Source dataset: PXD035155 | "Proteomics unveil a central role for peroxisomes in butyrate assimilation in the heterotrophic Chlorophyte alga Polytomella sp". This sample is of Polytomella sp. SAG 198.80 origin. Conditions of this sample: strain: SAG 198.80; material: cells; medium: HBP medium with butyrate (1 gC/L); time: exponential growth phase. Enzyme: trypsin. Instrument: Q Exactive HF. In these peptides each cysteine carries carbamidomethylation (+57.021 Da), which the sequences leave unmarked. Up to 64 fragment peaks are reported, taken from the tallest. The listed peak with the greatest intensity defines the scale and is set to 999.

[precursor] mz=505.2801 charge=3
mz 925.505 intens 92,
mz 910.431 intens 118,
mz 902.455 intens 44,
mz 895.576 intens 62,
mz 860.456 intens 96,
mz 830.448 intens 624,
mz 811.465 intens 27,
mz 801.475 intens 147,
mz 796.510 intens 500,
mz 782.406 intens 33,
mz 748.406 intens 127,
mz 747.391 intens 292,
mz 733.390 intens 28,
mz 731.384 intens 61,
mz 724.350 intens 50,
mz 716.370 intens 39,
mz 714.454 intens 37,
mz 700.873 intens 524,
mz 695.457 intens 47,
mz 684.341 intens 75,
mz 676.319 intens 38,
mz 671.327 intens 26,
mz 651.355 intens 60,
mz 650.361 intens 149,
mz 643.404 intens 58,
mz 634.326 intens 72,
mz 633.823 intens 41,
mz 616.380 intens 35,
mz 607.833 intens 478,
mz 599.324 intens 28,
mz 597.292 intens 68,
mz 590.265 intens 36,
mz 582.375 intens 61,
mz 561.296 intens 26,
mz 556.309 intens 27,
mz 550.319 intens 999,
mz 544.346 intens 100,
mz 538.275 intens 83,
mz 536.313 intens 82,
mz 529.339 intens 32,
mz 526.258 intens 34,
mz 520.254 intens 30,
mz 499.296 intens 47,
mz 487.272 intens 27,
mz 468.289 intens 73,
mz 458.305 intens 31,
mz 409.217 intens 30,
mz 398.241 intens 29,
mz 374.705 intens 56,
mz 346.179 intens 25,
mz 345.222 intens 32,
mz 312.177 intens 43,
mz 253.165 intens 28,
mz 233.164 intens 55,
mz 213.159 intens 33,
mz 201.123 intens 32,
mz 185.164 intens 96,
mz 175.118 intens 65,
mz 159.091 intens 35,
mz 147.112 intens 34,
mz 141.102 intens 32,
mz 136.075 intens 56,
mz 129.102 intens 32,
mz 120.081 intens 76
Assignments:
| m/z | ion |
|---|---|
| 136.075 | Y immonium |
| 159.091 | W immonium |
| 175.118 | y1 |
| 499.296 | y4 |
| 550.319 | y9²⁺ |
| 599.324 | y10-NH3²⁺ |
| 607.833 | y10²⁺ |
| 700.873 | y11²⁺ |
| 716.370 | y6-NH3 |
| 733.390 | y6 |
| 830.448 | y7 |
Top candidate: IWDIRPYAPLNR
Conf.: 99%
Modifications: none | Chemical formula: C71H108N20O17 | Mass error: -1.1 ppm | Matched intensity: 45% | Source protein: Uncharacterized protein (PPAR00522_LOCUS9271, A0A7S0UV76) | Residues: 69-80 | Neutral mass: 1512.818 Da